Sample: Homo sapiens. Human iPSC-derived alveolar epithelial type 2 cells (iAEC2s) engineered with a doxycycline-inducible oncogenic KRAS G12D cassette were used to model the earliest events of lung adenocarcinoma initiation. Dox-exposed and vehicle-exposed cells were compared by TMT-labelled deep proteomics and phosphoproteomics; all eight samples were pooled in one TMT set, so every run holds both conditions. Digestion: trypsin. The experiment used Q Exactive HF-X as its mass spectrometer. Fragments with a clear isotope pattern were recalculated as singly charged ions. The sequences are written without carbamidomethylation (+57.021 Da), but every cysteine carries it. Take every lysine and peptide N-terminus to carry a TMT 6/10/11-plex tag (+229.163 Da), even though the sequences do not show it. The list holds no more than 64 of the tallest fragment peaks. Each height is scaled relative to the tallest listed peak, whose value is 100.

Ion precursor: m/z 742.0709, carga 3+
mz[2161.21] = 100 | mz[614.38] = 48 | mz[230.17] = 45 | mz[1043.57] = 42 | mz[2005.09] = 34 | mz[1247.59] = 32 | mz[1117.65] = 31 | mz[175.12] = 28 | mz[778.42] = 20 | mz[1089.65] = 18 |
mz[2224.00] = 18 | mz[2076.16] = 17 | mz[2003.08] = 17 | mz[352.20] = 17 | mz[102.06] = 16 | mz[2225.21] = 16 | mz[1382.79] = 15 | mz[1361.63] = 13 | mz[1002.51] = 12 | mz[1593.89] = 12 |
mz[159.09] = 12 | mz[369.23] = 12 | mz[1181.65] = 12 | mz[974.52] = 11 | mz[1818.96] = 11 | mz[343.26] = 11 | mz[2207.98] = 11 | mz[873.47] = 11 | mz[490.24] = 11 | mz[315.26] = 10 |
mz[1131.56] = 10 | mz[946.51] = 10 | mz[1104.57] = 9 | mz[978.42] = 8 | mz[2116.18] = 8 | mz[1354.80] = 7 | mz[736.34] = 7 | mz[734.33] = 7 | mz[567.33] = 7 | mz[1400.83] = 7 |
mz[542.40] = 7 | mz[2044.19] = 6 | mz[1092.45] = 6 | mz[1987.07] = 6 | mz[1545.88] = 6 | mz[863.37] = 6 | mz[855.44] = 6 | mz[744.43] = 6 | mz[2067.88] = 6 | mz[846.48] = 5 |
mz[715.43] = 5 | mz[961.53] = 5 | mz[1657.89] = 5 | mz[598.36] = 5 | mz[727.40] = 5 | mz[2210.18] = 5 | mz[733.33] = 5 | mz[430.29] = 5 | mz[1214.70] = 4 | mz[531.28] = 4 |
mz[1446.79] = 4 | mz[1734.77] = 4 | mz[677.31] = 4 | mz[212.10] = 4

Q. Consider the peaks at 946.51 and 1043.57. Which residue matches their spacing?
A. The difference is 97.06, which corresponds to proline (P), residue mass 97.05.

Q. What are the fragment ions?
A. 175.12 is y1 +R; 369.23 is y3 +PP; 567.33 is y5 +PT; 778.42 is y7 +PN; 946.51 is y9 +PA; 1043.57 is y10 +P; 1400.83 is y11 +K; 744.43 is y12++ +S; 343.26 is b1 +I; 430.29 is b2 +S; 1181.65 is b6; 1446.79 is b9 +PPA; 1657.89 is b11 +PN; 352.20 is y3-NH3; 1117.65 is b6-CH4SO; 1214.70 is b7-CH4SO; 1382.79 is b9-CH4SO; 1593.89 is b11-CH4SO; 315.26 is a1; 230.17 is cleaved tag

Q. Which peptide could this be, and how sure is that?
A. {"ISCM(ox)SKPPAPNPTPPR": 0.99}

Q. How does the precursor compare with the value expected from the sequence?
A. By calculation the m/z is 742.0709, which means an error of 0.0 ppm.

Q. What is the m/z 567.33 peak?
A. m/z 567.33 = y5; the last 5 residues (PTPPR), charge 1+.

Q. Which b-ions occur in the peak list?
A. b1, b2, b6, b9 and b11.